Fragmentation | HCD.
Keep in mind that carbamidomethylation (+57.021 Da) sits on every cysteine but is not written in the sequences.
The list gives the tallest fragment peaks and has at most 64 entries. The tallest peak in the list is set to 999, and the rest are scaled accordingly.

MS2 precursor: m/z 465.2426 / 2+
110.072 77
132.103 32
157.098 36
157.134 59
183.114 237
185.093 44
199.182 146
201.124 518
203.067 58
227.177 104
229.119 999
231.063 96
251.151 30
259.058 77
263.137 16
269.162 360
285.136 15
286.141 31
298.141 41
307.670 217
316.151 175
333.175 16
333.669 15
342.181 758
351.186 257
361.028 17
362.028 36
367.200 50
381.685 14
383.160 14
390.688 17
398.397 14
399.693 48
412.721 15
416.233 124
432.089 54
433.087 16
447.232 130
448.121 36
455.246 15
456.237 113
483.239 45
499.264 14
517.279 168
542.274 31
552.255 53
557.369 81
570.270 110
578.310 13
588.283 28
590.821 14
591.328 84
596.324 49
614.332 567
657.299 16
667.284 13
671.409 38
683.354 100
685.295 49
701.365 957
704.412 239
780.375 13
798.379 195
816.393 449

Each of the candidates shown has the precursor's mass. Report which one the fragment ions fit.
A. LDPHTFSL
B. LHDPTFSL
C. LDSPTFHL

Final answer: C, LDSPTFHL. Matched b and y fragment ions: 7 for A, 5 for B and 13 for C.

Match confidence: 99%
Assigned peaks:
  110.07 imm(H)
  132.10 y1
  157.10 internal-SP-CO
  185.09 internal-SP
  201.12 a2
  203.07 internal-DS
  229.12 b2
  251.15 y2-H2O
  269.16 y2
  285.14 internal-FH
  286.14 internal-SPT
  298.14 b3-H2O
  307.67 y5++
  316.15 b3
  342.18 y6-H2O++
  351.19 y6++
  390.69 b7-H2O++
  399.69 b7++
  416.23 y3
  456.24 precursor-H2O++
  483.24 internal-PTFH
  499.26 y4-H2O
  517.28 y4
  596.32 y5-H2O
  614.33 y5
  683.35 y6-H2O
  701.37 y6
  780.38 b7-H2O
  798.38 b7
  816.39 y7